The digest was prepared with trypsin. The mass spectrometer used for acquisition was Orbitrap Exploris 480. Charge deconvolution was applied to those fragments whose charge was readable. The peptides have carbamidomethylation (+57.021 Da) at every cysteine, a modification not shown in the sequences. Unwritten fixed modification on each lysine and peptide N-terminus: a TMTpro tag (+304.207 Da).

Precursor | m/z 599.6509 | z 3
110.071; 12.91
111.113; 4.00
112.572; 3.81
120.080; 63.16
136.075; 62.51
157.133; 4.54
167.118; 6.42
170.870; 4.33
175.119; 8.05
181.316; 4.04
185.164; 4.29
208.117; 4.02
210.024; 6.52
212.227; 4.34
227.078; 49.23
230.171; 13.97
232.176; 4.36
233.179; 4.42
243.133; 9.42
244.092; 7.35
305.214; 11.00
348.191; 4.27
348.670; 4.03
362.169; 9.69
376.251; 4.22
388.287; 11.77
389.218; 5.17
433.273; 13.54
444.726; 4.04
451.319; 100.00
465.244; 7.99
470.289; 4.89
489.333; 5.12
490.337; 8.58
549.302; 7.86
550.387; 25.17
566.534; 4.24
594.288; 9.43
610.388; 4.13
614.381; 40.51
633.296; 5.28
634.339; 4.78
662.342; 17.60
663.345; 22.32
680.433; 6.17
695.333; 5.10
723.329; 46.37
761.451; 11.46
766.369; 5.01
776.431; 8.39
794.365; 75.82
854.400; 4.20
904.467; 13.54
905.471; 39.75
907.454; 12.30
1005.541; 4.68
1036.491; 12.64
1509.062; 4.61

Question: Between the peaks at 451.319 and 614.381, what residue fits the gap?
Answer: Peak-to-peak difference 163.062; matches tyrosine (Y), residue mass 163.063.

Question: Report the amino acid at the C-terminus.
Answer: Lysine, written K.

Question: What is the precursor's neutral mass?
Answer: Applying (m/z − 1.00728) × 3 yields 1795.931 Da.

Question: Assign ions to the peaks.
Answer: 451.319: y(1), 614.381: y(2), 761.451: y(3), 465.244: b(1), 594.288: b(2), 723.329: b(3), 794.365: b(4), 907.454: b(5), 1036.491: b(6), 695.333: a(3), 766.369: a(4), 243.133: int LE, 120.080: F immonium, 136.075: Y immonium, 305.214: cleaved tag

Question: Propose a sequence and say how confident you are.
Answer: CEEALEFYK (confident)

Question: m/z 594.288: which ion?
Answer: At m/z 594.288: b(2), corresponding to the first 2 residues (CE), charge 1+.

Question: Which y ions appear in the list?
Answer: y1, y2 and y3.

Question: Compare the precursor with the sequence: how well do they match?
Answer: From the calculated m/z, 599.6510, an error of -0.2 ppm follows.